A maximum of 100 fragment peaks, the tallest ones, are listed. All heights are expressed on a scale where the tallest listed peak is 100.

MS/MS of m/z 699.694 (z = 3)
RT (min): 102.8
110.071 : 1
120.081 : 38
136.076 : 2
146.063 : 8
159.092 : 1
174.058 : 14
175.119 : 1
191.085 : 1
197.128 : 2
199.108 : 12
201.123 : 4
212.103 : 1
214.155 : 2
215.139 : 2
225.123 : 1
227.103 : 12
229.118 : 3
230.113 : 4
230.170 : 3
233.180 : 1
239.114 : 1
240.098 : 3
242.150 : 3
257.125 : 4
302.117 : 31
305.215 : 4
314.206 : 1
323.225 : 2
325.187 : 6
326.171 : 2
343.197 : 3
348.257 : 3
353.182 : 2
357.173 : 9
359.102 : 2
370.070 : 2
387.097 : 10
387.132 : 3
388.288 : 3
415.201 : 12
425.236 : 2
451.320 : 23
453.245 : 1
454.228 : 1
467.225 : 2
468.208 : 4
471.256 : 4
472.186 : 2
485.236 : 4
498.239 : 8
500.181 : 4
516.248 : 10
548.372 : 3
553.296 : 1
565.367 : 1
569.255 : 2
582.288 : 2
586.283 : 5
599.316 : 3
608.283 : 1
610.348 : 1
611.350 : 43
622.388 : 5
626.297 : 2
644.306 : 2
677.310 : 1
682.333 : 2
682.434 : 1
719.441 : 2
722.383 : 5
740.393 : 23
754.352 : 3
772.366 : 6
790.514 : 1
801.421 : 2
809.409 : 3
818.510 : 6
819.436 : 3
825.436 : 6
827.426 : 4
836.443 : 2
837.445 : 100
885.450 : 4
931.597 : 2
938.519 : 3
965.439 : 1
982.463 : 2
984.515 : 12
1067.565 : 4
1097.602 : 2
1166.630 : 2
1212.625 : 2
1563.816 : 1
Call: [Acetyl]-MQLTQQLDLFPEC[Carbamidomethyl]K[TMTpro]
Confidence: very high, 99%
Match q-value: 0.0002; Source protein: EKC/KEOPS complex subunit Tprkb (Tprkb, Q5PQR8); Order taken from the database: none
Fragment ions: 120.08 -> imm F; 146.06 -> a1; 174.06 -> b1; 197.13 -> int LT-H2O; 199.11 -> int PE-CO; 201.12 -> int LD-CO; 212.10 -> int TQ-H2O; 214.16 -> int QL-CO; 215.14 -> int LT; 227.10 -> int PE; 229.12 -> int LD; 230.11 -> int TQ; 242.15 -> int QL; 257.13 -> int QQ; 302.12 -> b2; 305.22 -> tag ion; 325.19 -> int QLT-H2O; 343.20 -> int QLT; 387.13 -> int PEC[Carbamidomethyl]; 415.20 -> b3; 451.32 -> y1; 471.26 -> int QLTQ; 485.24 -> int QQLD; 498.24 -> b4-H2O; 516.25 -> b4; 611.35 -> y2; 626.30 -> b5-H2O; 644.31 -> b5; 722.38 -> y3-H2O; 740.39 -> y3; 754.35 -> b6-H2O; 772.37 -> b6; 819.44 -> y4-H2O; 837.45 -> y4; 885.45 -> b7; 982.46 -> b8-H2O; 984.52 -> y5; 1097.60 -> y6; 1212.63 -> y7; 1563.82 -> y10-H2O

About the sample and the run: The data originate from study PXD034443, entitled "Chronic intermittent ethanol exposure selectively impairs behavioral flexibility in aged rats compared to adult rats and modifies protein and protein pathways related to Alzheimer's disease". Species of origin: Rattus norvegicus. Recorded for this sample: material: hippocampus; time: young adult (8 weeks old at start); tmt mix: ethanol gavage and water gavage rats; fraction: 23. Protease used: trypsin. Measurements were performed with Q Exactive HF as the instrument.